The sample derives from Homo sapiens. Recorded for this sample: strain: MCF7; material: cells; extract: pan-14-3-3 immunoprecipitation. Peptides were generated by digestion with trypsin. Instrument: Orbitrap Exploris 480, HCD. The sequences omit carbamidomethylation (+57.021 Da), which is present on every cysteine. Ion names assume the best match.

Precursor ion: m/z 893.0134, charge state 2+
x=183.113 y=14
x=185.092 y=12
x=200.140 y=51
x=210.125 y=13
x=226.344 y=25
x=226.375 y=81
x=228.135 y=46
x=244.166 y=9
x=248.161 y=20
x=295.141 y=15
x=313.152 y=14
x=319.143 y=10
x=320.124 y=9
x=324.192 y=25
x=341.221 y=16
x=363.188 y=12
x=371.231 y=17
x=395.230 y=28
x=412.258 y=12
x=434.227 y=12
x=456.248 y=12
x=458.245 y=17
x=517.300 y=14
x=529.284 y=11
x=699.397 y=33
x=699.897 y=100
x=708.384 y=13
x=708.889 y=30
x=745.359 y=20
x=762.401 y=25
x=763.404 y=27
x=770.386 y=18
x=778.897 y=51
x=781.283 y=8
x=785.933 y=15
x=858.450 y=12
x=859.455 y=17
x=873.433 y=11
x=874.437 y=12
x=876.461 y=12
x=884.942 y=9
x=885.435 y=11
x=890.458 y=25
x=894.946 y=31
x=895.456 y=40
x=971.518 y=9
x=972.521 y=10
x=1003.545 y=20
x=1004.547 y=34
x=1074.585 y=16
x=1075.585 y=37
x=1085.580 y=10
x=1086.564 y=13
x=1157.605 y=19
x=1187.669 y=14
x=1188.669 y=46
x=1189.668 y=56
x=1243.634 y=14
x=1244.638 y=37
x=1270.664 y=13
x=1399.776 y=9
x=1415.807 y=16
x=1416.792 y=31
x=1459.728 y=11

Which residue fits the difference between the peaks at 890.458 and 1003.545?
The interval measures 113.087 and matches leucine or isoleucine (L/I), residue mass 113.084.

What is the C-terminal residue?
Lysine, written K.

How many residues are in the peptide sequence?
Number of residues: 16.

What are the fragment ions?
y2 +TK at 248.161, y3 +D at 363.188, y4 +A at 434.227, y7 +SQL at 762.401, y8 +Q at 890.458, y9 +L at 1003.545, y10 +A at 1074.585, y11 +L at 1187.669, b3 +LEK at 371.231, y8-NH3 at 873.433, y10-NH3 2+ at 529.284

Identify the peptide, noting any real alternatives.
LEKQVLALQSQLADTK
Estimated probability: 0.99

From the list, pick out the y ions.
y2, y3, y4, y7, y8, y9, y10 and y11.

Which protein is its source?
Myosin-10 (MYH10, P35580), residues 1362 to 1377.

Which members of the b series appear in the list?
b3.